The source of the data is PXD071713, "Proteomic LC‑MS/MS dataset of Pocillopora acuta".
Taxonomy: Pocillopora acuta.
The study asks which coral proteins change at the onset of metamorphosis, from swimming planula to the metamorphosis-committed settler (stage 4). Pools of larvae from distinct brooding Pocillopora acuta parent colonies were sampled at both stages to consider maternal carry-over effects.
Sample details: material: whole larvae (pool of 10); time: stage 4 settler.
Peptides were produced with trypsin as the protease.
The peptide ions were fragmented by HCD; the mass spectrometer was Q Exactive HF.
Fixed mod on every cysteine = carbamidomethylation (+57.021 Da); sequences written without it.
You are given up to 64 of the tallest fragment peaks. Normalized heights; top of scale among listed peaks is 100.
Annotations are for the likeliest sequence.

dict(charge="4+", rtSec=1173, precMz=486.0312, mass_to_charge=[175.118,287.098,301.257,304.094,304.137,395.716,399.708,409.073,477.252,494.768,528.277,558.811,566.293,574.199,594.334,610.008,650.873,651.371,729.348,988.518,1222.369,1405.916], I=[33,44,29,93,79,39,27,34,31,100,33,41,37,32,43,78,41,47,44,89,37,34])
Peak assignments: 175.12 y1+ +R, 395.72 y6++, 988.52 y8+ +PT, 494.77 y8++, 558.81 y9++ +K, 594.33 y10++ +A, 650.87 y11++ +L, 610.01 y16+++, 528.28 b5+, 287.10 int. DNG, 651.37 y11++ isotope
Candidate sequences:
1. LKDNGLLAKPTHDHIIR (confidence 0.99)
Elemental formula: C86H145N27O24 | Error: +0.1 ppm | Intensity explained: 55% | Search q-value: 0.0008 | Order taken from the database: K2-G5, P10-T11, H12-I16